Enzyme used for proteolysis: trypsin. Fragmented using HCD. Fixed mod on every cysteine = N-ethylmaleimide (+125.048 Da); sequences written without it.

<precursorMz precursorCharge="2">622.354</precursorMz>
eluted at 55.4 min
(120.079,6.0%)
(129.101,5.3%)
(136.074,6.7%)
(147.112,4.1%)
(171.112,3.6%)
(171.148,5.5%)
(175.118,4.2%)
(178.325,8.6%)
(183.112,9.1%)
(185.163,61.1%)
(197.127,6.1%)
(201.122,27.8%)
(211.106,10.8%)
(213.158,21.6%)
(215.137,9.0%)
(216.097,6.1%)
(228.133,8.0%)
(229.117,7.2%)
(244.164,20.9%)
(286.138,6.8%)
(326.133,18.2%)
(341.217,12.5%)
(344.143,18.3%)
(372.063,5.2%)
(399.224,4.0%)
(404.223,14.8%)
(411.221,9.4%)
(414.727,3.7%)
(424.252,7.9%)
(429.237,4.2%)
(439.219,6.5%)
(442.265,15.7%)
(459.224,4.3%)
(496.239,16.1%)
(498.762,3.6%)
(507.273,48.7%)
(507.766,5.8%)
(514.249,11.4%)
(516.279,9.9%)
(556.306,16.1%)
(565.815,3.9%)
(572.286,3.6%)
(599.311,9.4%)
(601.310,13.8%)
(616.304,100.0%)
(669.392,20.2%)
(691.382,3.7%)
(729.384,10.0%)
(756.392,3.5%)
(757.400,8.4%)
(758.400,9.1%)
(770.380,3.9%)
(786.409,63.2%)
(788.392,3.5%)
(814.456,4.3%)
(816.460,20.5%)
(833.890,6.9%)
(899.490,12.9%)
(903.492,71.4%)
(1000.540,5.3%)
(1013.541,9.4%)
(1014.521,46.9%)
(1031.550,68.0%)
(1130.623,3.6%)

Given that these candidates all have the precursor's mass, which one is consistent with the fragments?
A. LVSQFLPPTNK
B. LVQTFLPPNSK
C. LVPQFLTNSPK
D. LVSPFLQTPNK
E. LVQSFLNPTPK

Option E, LVQSFLNPTPK. The b and y ion matches total 9 for A, 9 for B, 8 for C, 6 for D and 15 for E.

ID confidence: 99%
Annotation: Imm-F = 120.08; y1-18 = 129.10; y1 = 147.11; a2 = 185.16; b2 = 213.16; internal QS = 216.10; internal VQ = 228.13; y2 = 244.16; b3 = 341.22; b4-17 = 411.22; y4-18 = 424.25; y4 = 442.27; y9-18^2 = 507.27; y9-17^2 = 507.77; y9^2 = 516.28; y5 = 556.31; y10^2 = 565.82; y6 = 669.39; y7 = 816.46; b8 = 899.49; y8 = 903.49; b9 = 1000.54; y9-18 = 1013.54; y9-17 = 1014.52; y9 = 1031.55; y10 = 1130.62